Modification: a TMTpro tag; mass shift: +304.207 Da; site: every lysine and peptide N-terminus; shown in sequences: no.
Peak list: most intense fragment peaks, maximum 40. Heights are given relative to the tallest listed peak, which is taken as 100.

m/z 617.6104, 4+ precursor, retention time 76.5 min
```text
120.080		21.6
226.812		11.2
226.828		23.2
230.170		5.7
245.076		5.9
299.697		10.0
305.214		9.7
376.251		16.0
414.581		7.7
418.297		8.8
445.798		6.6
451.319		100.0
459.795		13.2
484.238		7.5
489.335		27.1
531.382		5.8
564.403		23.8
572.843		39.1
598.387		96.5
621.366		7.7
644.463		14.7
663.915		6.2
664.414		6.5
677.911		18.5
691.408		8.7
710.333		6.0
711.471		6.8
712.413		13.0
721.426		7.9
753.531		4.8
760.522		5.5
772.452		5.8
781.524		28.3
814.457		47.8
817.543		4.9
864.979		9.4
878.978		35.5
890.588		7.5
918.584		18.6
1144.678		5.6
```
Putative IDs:
1. ILLHHPEPISADEIFK	secure
Modifications: only the fixed ones | Elemental formula: C103[13C]14H185N23[15N]4O30 | Calculated mass: 2466.4132 Da | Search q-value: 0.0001 | Source protein: Ferric uptake regulator-like protein (Bd1656, Q6MMH5) | Residues: 37-52 | Residues whose order the peaks leave open: P6-E7, A11-D12
Annotated peaks:
```text
120.080		21.6 (F immonium)
226.812		11.2 (n/a)
226.828		23.2 (n/a)
230.170		5.7 (n/a)
245.076		5.9 (int(DE))
299.697		10.0 (y2 2+)
305.214		9.7 (cleaved tag)
376.251		16.0 (n/a)
414.581		7.7 (b8 3+)
418.297		8.8 (b1)
445.798		6.6 (n/a)
451.319		100.0 (y1)
459.795		13.2 (b5 2+)
484.238		7.5 (int(PISAD))
489.335		27.1 (n/a)
531.382		5.8 (b2)
564.403		23.8 (n/a)
572.843		39.1 (b7 2+)
598.387		96.5 (y2)
621.366		7.7 (b8 2+)
644.463		14.7 (b3)
663.915		6.2 (n/a)
664.414		6.5 (n/a)
677.911		18.5 (b9 2+)
691.408		8.7 (n/a)
710.333		6.0 (n/a)
711.471		6.8 (y3)
712.413		13.0 (n/a)
721.426		7.9 (b10 2+)
753.531		4.8 (a4)
760.522		5.5 (n/a)
772.452		5.8 (n/a)
781.524		28.3 (b4)
814.457		47.8 (b12 2+)
817.543		4.9 (n/a)
864.979		9.4 (n/a)
878.978		35.5 (b13 2+)
890.588		7.5 (a5)
918.584		18.6 (b5)
1144.678		5.6 (b7)
```

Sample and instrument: The sample comes from Bdellovibrio bacteriovorus HD100. The sample: strain: HD100 and K-12 MG1655; material: cell pellet; genotype: wild type; medium: Ca/HEPES buffer. Protease: trypsin. Instrument for these spectra: Orbitrap Fusion Lumos.